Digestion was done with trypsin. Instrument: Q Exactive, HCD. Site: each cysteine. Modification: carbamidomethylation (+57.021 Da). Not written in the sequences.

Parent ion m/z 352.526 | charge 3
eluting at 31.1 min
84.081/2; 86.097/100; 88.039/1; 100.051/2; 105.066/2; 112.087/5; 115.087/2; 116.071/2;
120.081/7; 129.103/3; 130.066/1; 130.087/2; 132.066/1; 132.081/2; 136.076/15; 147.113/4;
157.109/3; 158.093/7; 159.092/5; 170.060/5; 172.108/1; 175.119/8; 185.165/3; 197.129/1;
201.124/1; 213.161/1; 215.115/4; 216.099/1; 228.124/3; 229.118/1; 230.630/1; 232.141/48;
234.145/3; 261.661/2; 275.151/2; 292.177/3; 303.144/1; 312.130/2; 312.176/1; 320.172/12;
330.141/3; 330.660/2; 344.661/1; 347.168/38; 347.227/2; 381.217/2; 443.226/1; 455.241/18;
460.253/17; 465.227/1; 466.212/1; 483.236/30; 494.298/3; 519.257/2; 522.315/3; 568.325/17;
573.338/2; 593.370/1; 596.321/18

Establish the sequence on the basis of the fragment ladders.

From precursor m/z 352.526 and charge 3+, the neutral mass comes to 1054.556 Da.

Starting from water plus a proton (19.018), the y series reads from the C-terminus:
y1 175.119: +156.101 = R
y2 232.141: +57.022 = G
y3 347.168: +115.027 = D
y4 460.253: +113.085 = L/I
y5 573.338: +113.085 = L/I
Spacing between the final y ion and MH+: 482.23 = a stretch of undetermined residues

Reading from the N-terminal end, the b series starts at a proton (1.007):
b2 320.172: +319.165 = a mass that would fit R + Y
b3 483.236: +163.064 = Y
b4 596.321: +113.085 = L/I

From these steps alone: (319.165 Da)YLLDGR. Any L could be I.

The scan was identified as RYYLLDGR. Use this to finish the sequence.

319.165 = RY (calculated 319.164)
Total: 1054.556 Da calculated, 1054.556 Da from the precursor.

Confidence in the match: 99%
Peak annotations: 86.097: immonium L/I | 232.141: y2 | 347.168: y3 | 483.236: b3 | 596.321: b4 | 455.241: a3 | 460.253: y4 | 568.325: a4 | 136.076: immonium Y | 320.172: b2 | 175.119: y1 | 158.093: y1-NH3 | 112.087: immonium R-NH3 | 215.115: y2-NH3 | 292.177: a2 | 157.109: y1-H2O | 330.141: y3-NH3 | 573.338: y5 | 230.630: y4++ | 303.144: b2-NH3 | 88.039: immonium D | 443.226: y4-NH3 | 201.124: internal-LD-CO | 465.227: b3-H2O | 466.212: b3-NH3 | 229.118: internal-LD